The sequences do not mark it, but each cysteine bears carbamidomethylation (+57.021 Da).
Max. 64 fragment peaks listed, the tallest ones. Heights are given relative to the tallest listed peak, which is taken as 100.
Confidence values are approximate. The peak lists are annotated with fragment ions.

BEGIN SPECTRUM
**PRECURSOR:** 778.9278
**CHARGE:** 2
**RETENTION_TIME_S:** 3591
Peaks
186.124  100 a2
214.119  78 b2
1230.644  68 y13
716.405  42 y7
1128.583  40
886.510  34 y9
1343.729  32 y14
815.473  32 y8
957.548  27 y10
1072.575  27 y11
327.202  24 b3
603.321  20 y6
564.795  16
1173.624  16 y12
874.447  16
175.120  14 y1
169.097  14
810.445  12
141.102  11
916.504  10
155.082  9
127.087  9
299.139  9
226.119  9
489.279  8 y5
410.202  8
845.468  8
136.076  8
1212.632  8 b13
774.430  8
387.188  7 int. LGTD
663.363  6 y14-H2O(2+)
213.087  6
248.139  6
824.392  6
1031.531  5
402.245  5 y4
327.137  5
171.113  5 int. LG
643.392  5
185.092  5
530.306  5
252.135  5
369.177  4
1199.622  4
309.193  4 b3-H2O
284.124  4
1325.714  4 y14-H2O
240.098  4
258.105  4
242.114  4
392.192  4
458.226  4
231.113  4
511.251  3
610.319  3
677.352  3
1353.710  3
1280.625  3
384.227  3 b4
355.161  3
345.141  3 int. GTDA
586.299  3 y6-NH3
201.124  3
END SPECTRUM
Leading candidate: NVLGTDAAVLNSGGIR [90%]
Mods: none | Calculated mass: 1555.8318 Da | Cleavages seen: 13 of 15 | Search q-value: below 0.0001 | Protein match: 5'-nucleotidase family protein (MXAN_2470, Q1D9I3) | Location: 374-389 | Species: Myxococcus xanthus
Probable second peptide in the scan: TTGPAPDAAMLNQLR (2+), giving 530.306 is y4, 643.392 is y5, 774.430 is y6, 845.468 is y7, 916.504 is y8, 1031.531 is y9, 1128.583 is y10, 1199.622 is y11

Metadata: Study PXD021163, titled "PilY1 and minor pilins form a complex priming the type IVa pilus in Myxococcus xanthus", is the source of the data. The sample originates from Myxococcus xanthus DK 1622. The sample: strain: DK1622 derivative. Digestion was done with trypsin. The mass spectrometer used for acquisition was Q Exactive.